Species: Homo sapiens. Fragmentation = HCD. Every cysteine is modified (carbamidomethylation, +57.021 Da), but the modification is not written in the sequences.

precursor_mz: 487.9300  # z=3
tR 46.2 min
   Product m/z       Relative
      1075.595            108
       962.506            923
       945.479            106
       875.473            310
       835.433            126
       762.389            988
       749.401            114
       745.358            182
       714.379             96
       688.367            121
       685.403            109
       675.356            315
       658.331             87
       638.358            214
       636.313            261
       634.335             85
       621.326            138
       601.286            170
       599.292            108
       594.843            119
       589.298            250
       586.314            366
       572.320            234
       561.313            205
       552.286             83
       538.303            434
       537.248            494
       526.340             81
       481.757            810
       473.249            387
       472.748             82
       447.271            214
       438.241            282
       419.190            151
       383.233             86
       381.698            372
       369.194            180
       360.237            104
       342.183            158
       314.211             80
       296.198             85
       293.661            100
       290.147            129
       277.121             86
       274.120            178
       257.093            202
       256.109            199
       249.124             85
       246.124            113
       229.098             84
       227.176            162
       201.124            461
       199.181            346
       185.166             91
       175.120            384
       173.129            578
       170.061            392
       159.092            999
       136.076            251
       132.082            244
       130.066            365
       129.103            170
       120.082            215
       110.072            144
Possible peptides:
  WSLISLSNKN[+0.9840]GKN (likely, 75%)
  WSLISLSNKNGKN[+0.9840] (long shot, 25%)
From protein: Terminal nucleotidyltransferase 5C (TENT5C, Q5VWP2)
Residues: 152-164
Taxon: Homo sapiens
Measured neutral mass: 1460.768 Da
Ions assigned, assuming the first: 561.313 [y5] | 675.356 [y6] | 762.389 [y7] | 381.698 [y7^2] | 875.473 [y8] | 438.241 [y8^2] | 962.506 [y9] | 481.757 [y9^2] | 1075.595 [y10] | 538.303 [y10^2] | 594.843 [y11^2] | 638.358 [y12^2] | 274.120 [b2] | 658.331 [y6-NH3] | 745.358 [y7-NH3] | 945.479 [y9-NH3] | 472.748 [y9-H2O^2] | 473.249 [y9-NH3^2] | 256.109 [b2-H2O] | 369.194 [b3-H2O] | 246.124 [a2] | 314.211 [internal-SLI] | 159.092 [imm W]